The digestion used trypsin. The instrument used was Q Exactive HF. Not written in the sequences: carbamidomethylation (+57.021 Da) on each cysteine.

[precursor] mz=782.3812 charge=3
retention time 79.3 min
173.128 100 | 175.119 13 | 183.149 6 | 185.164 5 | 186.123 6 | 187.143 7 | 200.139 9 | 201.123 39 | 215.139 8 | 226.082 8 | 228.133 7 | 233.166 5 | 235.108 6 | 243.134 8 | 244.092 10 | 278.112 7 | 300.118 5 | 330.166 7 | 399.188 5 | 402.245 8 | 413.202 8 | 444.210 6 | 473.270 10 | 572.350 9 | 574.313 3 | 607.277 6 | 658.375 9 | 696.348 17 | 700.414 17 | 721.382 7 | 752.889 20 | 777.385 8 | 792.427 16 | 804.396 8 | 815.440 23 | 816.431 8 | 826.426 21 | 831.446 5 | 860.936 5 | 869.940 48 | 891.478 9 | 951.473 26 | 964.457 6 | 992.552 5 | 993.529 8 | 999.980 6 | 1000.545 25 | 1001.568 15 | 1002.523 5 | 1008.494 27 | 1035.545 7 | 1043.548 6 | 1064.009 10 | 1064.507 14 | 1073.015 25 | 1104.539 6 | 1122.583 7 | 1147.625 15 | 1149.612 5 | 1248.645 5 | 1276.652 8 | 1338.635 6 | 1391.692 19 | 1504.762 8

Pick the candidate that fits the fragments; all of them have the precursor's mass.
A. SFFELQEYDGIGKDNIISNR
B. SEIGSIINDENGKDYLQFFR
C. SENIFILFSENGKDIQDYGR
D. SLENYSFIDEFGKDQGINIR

The peptide is SLENYSFIDEFGKDQGINIR (D). Match counts for b and y ions: 3 for A, 3 for B, 3 for C and 22 for D.

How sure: very likely
Assignments: {"173.128": "a2", "869.940": "y15 2+", "201.123": "b2", "1008.494": "y17 2+", "951.473": "y16 2+", "1000.545": "y9", "1073.015": "y18 2+", "815.440": "y7", "826.426": "y14 2+", "752.889": "y13 2+", "1391.692": "y12", "696.348": "y12 2+", "700.414": "y6", "1147.625": "y10", "1064.507": "y18-NH3 2+", "175.119": "y1", "244.092": "internal-EN", "1064.009": "y18-H2O 2+", "572.350": "y5", "200.139": "internal-IN-CO", "243.134": "internal-LE", "226.082": "internal-EN-H2O", "1276.652": "y11", "1504.762": "y13", "215.139": "internal-LE-CO", "402.245": "y3", "330.166": "b3", "278.112": "internal-NY", "228.133": "internal-IN", "186.123": "internal-GK", "444.210": "b4", "999.980": "y17-NH3 2+", "607.277": "b5", "235.108": "internal-SF", "860.936": "y15-H2O 2+", "574.313": "y10 2+"}